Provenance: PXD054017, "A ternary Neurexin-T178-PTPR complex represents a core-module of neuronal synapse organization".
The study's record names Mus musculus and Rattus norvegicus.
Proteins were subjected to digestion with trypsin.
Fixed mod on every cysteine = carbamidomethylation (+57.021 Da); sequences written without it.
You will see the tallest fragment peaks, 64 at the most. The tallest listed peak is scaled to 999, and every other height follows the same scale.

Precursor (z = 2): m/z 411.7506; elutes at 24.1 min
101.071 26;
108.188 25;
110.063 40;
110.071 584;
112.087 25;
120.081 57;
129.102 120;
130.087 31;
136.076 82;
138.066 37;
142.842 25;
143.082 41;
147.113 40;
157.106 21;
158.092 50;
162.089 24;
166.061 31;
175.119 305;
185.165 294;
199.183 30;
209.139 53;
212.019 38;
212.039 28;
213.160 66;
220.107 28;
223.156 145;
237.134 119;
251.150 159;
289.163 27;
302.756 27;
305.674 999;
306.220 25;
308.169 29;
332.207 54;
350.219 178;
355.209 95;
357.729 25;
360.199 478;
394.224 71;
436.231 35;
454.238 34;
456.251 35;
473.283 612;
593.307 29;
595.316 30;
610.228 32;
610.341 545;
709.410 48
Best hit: LVHLGQR (0.95)
Modified residues: none; Molecular formula: C36H63N13O9
What each peak is: y5++ (305.67), y4+ (473.28), imm. H (110.07), y5+ (610.34), y3+ (360.20), y1+ (175.12), a2+ (185.17), b3+ (350.22), internal-HL (251.15), internal-HL-CO (223.16), internal-VH (237.13), y6++ (355.21), b2+ (213.16), b3-H2O+ (332.21), internal-VH-CO (209.14), y1-NH3+ (158.09), y6+ (709.41), internal-HLGQ (436.23), y4-NH3+ (456.25), internal-HLG (308.17), imm. Q (101.07), imm. R-NH3 (112.09)